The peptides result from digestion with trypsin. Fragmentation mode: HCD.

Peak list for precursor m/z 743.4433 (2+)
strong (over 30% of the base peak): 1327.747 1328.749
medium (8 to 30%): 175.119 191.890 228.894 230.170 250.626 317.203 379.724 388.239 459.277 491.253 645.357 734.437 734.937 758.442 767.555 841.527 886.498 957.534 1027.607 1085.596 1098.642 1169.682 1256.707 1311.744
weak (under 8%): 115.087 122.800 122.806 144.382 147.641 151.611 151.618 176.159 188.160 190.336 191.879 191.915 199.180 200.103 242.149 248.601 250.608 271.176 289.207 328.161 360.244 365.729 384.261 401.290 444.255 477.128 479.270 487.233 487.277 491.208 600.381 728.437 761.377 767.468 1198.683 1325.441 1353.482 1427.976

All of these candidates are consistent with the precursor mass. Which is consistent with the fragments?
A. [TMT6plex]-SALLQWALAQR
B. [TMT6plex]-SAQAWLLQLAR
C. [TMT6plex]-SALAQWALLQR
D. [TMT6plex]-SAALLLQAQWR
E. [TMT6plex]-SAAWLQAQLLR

Choose E, [TMT6plex]-SAAWLQAQLLR. Tally of matched b and y ions: 6 for A, 8 for B, 9 for C, 8 for D and 17 for E.

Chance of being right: 99%
Ion assignments: y1 = 175.119 | b4 = 645.357 | tag ion = 230.170 | b3 = 459.277 | b5 = 758.442 | b2 = 388.239 | b1 = 317.203 | y10 = 1169.682 | y8 = 1027.607 | b8 = 1085.596 | y9 = 1098.642 | y7 = 841.527 | b6 = 886.498 | b7 = 957.534 | precursor-H2O²⁺ 13C = 734.937 | precursor-H2O²⁺ = 734.437 | y6 = 728.437 | QA internal = 200.103 | a2 = 360.244 | y2-NH3 = 271.176 | y3-NH3 = 384.261 | b9 = 1198.683 | a1 = 289.207 | LQ internal = 242.149 | QAQ internal = 328.161 | y3 = 401.290 | y5 = 600.381